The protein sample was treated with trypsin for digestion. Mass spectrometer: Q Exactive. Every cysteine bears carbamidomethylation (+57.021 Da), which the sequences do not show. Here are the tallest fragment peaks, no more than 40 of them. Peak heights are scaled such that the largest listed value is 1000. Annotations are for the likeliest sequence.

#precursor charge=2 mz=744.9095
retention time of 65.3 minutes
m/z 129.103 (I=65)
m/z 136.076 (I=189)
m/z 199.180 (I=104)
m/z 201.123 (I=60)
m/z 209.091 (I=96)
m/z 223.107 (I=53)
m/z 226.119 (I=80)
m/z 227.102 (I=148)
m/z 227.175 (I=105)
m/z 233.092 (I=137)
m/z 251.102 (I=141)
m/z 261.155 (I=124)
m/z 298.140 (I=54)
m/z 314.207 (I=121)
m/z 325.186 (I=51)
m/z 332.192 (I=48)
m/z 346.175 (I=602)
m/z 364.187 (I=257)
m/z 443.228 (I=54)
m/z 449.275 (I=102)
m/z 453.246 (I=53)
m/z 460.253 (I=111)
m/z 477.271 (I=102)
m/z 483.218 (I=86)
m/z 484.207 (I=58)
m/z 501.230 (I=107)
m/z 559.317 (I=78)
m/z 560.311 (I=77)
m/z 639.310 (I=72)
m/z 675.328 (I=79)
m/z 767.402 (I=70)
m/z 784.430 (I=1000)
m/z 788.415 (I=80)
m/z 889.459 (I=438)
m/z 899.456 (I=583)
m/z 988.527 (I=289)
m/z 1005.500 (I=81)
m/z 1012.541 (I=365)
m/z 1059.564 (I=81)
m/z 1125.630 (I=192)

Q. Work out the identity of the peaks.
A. 784.43 [y7] | 346.18 [b3-H2O] | 899.46 [y8] | 1012.54 [y9] | 364.19 [b3] | 1125.63 [y10] | 136.08 [imm(Y)] | 251.10 [b2] | 233.09 [b2-H2O] | 261.16 [y2] | 314.21 [SLL internal] | 460.25 [y4] | 227.18 [LL internal] | 199.18 [LL-CO internal] | 477.27 [b4] | 449.28 [a4] | 226.12 [PQ internal] | 559.32 [y5] | 767.40 [y7-NH3] | 129.10 [y1-H2O] | 201.12 [SL internal] | 443.23 [y4-NH3] | 453.25 [PQVQ internal] | 223.11 [a2] | 325.19 [PQV internal] | 332.19 [y3]

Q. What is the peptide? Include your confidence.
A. YSLLIDPQVQANK - 99%

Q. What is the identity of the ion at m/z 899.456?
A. m/z 899.456 is y8: the last 8 residues (DPQVQANK), charge 1+.

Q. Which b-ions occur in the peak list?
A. b2, b3 and b4.

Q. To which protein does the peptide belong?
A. Dynein, axonemal, heavy chain 3, isoform D (Dnah3, Q9VZ77), residues 3328 to 3340.

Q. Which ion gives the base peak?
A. The identity of the m/z 784.430 peak is y7: the last 7 residues (PQVQANK), charge 1+.